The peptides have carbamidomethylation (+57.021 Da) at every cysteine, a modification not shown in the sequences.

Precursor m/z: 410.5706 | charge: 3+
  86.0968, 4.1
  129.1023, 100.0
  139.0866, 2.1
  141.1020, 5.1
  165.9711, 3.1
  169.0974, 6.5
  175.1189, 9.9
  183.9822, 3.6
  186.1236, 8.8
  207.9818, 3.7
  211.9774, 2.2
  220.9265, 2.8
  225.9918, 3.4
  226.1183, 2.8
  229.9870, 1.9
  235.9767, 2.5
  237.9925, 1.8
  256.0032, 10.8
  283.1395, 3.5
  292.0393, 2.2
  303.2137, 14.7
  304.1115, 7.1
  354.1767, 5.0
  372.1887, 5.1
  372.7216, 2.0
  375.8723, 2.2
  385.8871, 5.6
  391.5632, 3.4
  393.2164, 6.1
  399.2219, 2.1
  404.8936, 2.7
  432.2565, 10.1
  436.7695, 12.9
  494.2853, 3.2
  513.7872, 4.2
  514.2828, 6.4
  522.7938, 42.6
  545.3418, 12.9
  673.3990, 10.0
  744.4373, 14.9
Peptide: GKGDKAQIEKR
Probability correct: 99%
Mods: none
Formula: C51H92N18O17
Monoisotopic mass: 1228.6888 Da
Explained intensity: 50%
Backbone bonds with an ion: 10 of 10
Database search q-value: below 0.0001
Organism: Homo sapiens
Neutral mass: 1228.690 Da
Order not fixed by the main ion series: none
Peak assignments:
86.0968,immonium L/I
169.0974,b2-NH3
175.1189,y1
186.1236,b2
226.1183,b3-NH3
303.2137,y2
372.1887,int(GDKA)
372.7216,y6++
391.5632,y10+++
404.8936,prec-NH3+++
432.2565,y3
436.7695,y7++
494.2853,y8++
513.7872,y9-H2O++
514.2828,y9-NH3++
522.7938,y9++
545.3418,y4
673.3990,y5
744.4373,y6

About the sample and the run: Species listed for the study: Homo sapiens and Mus musculus. Digestion of the proteins employed trypsin. Spectra from Q Exactive.